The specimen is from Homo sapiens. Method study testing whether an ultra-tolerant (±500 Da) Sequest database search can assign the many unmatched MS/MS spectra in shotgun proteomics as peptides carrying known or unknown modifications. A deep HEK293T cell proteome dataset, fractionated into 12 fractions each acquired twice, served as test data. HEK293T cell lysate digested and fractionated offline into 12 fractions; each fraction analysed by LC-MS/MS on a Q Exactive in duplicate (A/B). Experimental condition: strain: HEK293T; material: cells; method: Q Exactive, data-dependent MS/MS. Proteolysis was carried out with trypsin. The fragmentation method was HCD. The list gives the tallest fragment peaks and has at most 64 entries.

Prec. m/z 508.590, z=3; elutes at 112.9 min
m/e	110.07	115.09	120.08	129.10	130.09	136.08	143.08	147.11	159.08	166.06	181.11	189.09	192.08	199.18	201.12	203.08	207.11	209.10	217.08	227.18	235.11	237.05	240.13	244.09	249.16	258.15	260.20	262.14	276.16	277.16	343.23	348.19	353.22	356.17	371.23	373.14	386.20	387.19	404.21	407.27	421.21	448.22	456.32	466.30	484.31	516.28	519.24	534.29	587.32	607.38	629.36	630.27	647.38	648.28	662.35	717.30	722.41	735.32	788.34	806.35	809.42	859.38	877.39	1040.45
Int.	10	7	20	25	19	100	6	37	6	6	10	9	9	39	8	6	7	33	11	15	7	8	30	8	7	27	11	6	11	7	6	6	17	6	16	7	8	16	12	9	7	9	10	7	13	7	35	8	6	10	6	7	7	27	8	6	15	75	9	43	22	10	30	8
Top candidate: ILGSLYAASEDQEK
Confidence: 99%
Alternative assignments: none close
Calculated monoisotopic mass: 1522.7515 Da
Explained intensity: 75%
Species: Homo sapiens
Observed mass: 1522.748 Da
Assignments:
115.09 internal-AA-CO
129.10 y1-H2O
130.09 y1-NH3
136.08 Y immonium
143.08 internal-AA
147.11 y1
159.08 internal-AS
189.09 internal-SE-CO
199.18 a2
201.12 internal-SL
207.11 internal-YA-CO
217.08 internal-SE
227.18 b2
235.11 internal-YA
244.09 internal-DQ
249.16 internal-LY-CO
258.15 y2-H2O
276.16 y2
277.16 internal-LY
343.23 a4
348.19 internal-LYA
353.22 b4-H2O
371.23 b4
373.14 internal-EDQ
386.20 y3-H2O
387.19 y3-NH3
404.21 y3
421.21 internal-GSLY
456.32 a5
466.30 b5-H2O
484.31 b5
519.24 y4
629.36 b6-H2O
630.27 y5-H2O
647.38 b6
648.28 y5
717.30 y6-H2O
735.32 y6
788.34 y7-H2O
806.35 y7
859.38 y8-H2O
877.39 y8
1040.45 y9